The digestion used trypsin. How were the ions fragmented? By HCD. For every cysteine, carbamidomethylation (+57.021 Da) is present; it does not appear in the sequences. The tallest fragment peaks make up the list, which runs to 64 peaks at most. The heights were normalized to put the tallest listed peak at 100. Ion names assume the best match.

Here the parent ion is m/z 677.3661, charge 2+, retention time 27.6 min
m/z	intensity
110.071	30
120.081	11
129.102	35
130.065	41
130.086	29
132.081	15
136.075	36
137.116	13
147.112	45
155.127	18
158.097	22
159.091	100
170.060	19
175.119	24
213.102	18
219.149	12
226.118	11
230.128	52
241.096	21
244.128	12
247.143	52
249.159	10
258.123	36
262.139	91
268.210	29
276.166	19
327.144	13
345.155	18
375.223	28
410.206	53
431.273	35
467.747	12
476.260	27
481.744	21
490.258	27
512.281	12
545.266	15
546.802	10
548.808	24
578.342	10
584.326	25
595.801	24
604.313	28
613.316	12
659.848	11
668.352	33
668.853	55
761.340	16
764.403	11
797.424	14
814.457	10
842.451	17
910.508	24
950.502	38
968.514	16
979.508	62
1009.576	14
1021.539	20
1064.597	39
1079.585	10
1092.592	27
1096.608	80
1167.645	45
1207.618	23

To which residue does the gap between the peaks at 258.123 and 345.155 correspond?
Gap of 87.032 observed, consistent with residue mass 87.032 for serine (S).

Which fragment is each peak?
147.112 y1 +K, 262.139 y2 +D, 375.223 y3 +I, 512.281 y4 +H, 797.424 y6 +RE, 910.508 y7 +L, 1009.576 y8 +V, 1096.608 y9 +S, 548.808 y9(2+), 1167.645 y10 +A, 584.326 y10(2+), 258.123 b2 +WA, 345.155 b3 +S, 842.451 b7, 979.508 b8 +H, 490.258 b8(2+), 1092.592 b9 +I, 546.802 b9(2+), 1207.618 b10 +D, 604.313 b10(2+), 129.102 y1-H2O, 130.086 y1-NH3, 244.128 y2-H2O, 1079.585 y9-NH3, 327.144 b3-H2O, 481.744 b8-NH3(2+), 595.801 b10-NH3(2+), 230.128 a2, 814.457 a7, 1064.597 a9, 668.853 precursor-NH3(2+), 110.071 imm. H, 159.091 imm. W

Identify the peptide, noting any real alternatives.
{"WASVLREHIDK": "near certain"}

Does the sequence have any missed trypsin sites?
Cleavage was missed after R6, for a total of 1.

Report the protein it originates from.
Cytoplasmic dynein 1 light intermediate chain 2 (DYNC1LI2, O43237), residues 152 to 162.

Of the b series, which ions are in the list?
b2, b3, b7, b8, b9 and b10.